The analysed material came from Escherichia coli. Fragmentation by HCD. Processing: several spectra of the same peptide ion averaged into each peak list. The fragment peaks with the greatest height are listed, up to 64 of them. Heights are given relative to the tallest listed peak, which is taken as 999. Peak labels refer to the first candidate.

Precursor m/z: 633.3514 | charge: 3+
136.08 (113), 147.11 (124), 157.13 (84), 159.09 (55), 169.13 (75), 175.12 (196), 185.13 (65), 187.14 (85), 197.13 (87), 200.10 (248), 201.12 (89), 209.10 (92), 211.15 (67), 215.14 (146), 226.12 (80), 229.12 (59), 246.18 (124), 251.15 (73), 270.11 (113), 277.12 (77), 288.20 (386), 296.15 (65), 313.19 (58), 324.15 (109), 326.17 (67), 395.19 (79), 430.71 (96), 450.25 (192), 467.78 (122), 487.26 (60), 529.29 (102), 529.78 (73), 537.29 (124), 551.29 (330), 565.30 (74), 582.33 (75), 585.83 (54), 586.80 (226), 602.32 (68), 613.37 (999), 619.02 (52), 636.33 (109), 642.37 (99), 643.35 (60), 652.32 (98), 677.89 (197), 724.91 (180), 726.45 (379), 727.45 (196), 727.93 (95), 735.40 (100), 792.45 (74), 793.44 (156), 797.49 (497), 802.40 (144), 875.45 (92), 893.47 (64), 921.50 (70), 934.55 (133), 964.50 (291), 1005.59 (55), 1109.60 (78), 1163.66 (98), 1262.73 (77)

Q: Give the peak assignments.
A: y5 (613.37), y7 (797.49), y2 (288.20), y6 (726.45), b10^2+ (551.29), b9 (964.50), b2 (200.10), b11^2+ (586.80), y1 (175.12), y6 13C (727.45), b4 (450.25), y13^2+ (724.91), y14^2+ (793.44), y8 (934.55), y8^2+ (467.78), internal HW (324.15), b5 (636.33), y14^3+ (529.29), b6 (735.40), y11 (1163.66), b8-H2O (875.45), internal AH (209.10), internal VE-CO (201.12), internal PV (197.13), internal AL-CO (157.13), y12 (1262.73), y11^2+ (582.33), internal PV-CO (169.13), internal IH (251.15), internal PVE (326.17), internal LP (211.15), internal HW-CO (296.15), internal AL (185.13), b8 (893.47), b12^2+ (643.35), internal VE (229.12), b3 (313.19), imm W (159.09), y9 (1005.59)

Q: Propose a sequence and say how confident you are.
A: [+43.0058]-GVIHWVSAAHALPVEIR (very strong)